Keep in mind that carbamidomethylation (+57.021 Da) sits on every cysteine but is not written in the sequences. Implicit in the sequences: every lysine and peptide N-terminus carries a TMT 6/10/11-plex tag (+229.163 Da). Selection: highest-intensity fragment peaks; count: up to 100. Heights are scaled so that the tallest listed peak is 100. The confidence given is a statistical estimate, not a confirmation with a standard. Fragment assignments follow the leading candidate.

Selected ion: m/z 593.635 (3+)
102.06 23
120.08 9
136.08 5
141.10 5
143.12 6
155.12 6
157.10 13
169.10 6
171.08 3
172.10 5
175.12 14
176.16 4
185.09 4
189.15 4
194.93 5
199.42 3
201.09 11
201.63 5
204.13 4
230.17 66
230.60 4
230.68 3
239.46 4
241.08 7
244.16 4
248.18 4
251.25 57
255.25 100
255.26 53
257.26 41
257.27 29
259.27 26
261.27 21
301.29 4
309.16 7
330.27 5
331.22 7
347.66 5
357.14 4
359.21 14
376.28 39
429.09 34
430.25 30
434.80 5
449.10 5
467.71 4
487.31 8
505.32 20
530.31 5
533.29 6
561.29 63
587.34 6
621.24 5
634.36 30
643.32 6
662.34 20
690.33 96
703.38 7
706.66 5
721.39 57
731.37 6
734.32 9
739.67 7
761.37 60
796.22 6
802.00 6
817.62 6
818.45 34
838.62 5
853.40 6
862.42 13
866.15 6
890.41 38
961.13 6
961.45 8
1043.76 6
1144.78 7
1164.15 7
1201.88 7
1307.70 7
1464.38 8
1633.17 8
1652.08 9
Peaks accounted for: {"376.28": "y1 +K", "505.32": "y2 +E", "634.36": "y3 +E", "721.39": "y4 +S", "818.45": "y5 +P", "359.21": "b1 +E", "430.25": "b2 +A", "561.29": "b3 +M", "690.33": "b4 +E", "761.37": "b5 +A", "890.41": "b6 +E", "961.45": "b7 +A", "487.31": "y2-H2O", "244.16": "y2-H2O²⁺", "703.38": "y4-H2O", "331.22": "a1", "533.29": "a3", "662.34": "a4", "862.42": "a6", "102.06": "imm(E)", "230.17": "cleaved tag"}
Plausible peptides:
* EAMEAEAPSEEK: 0.99
Mods: only the fixed ones
Chemical formula: C69[13C]8H125N15[15N]2O28S
Theoretical neutral mass: 1777.8810 Da
Intensity explained: 48%
Protein: MICOS complex subunit MIC60 (A0A3Q2DCU4)
Neutral mass: 1777.883 Da
Order not shown by the fragments: none

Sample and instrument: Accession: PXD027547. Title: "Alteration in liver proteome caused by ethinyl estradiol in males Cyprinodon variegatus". The sample was prepared from Cyprinodon variegatus. Sample details: run type: fraction series; material: liver; sex: male; TMT mix: 5 ethinyl estradiol 100 ng/L pools and 5 solvent control (DMSO) pools; time: 7 days exposure. The proteins were cleaved with trypsin. Spectra were acquired on LTQ Orbitrap Elite.